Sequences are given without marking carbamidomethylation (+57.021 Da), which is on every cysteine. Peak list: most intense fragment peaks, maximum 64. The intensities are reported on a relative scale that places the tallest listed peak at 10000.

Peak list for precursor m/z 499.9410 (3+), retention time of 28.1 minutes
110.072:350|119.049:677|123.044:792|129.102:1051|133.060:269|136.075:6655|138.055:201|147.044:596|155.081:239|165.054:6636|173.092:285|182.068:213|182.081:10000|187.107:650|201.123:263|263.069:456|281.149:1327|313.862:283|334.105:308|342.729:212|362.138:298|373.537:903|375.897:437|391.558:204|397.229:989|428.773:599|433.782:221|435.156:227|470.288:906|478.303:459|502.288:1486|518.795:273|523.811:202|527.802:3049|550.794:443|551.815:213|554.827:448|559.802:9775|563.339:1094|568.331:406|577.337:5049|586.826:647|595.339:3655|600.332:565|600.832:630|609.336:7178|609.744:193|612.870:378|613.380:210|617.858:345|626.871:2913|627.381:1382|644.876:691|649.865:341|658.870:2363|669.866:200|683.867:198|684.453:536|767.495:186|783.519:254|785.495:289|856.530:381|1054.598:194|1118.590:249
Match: AKRKTVTAM[+15.9949]DVVY
Confidence in the match: 0.99
Modified residues: oxidation on M9
Explained intensity: 54%
Bonds covered: 7 of 12
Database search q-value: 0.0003
Organism: Homo sapiens
Neutral mass: 1496.801 Da
Stretches of unproven order: A1-V6
Marked peaks: y1 = 182.081, b10(2+) = 559.802, b11(2+) = 609.336, imm Y = 136.075, b12(2+) = 658.870, b9(2+) = 502.288, y2 = 281.149, b11-H2O(2+)+i = 600.832, b8(2+) = 428.773, b11-H2O(2+) = 600.332, b6 = 684.453, internal-M[+15.9949]D = 263.069, b10-H2O(2+) = 550.794, b8 = 856.530, b12-H2O(2+) = 649.865, internal-AM[+15.9949]D = 334.105, internal-M[+15.9949]DV = 362.138, b7 = 785.495, internal-TA = 173.092, internal-TV = 201.123, b10 = 1118.590, internal-TA-H2O = 155.081, internal-TAM[+15.9949]D = 435.156, b6(2+) = 342.729, b10-CH4SO = 1054.598

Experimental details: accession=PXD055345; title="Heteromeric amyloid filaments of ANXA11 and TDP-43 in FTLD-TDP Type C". Source organism: Homo sapiens. Experimental condition: material: prefrontal cortex, sarkosyl-insoluble filament extract; clinical group: FTLD-TDP type C; extract: sarkosyl-insoluble, chymotrypsin digest; fraction: 3. Protease: chymotrypsin. Precursors were fragmented using HCD; instrument: Q Exactive Plus.